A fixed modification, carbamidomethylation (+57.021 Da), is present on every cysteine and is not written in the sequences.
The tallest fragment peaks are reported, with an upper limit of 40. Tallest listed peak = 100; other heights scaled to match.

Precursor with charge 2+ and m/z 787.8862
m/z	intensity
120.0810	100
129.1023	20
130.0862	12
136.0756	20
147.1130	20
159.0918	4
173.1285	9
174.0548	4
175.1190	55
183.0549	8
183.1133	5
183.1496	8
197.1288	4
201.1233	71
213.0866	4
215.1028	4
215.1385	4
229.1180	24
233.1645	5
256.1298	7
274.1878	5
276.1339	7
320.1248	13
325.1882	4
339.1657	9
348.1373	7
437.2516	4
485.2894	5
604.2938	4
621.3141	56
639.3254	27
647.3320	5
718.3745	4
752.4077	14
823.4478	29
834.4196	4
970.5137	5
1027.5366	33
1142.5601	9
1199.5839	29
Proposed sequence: DLFGDGFAIW[Oxidation]YVR 90%
Explained intensity: 76%
Bond coverage: 11 of 12
Measured neutral mass: 1573.758 Da
Order not fixed by the main ion series: D1-L2
Annotated peaks:
175.1190 y(1)
274.1878 y(2)
437.2516 y(3)
639.3254 y(4)
752.4077 y(5)
823.4478 y(6)
970.5137 y(7)
1027.5366 y(8)
1142.5601 y(9)
1199.5839 y(10)
229.1180 b(2)
621.3141 y(4)-H2O
201.1233 a(2)
276.1339 internal GFA
320.1248 internal FGD
120.0810 immonium F
136.0756 immonium Y
159.0918 immonium W

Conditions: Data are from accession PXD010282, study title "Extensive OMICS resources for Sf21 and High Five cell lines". The study covers Spodoptera frugiperda and Trichoplusia ni. enzyme=trypsin. The software merged each recognised isotope cluster into one peak at charge 1.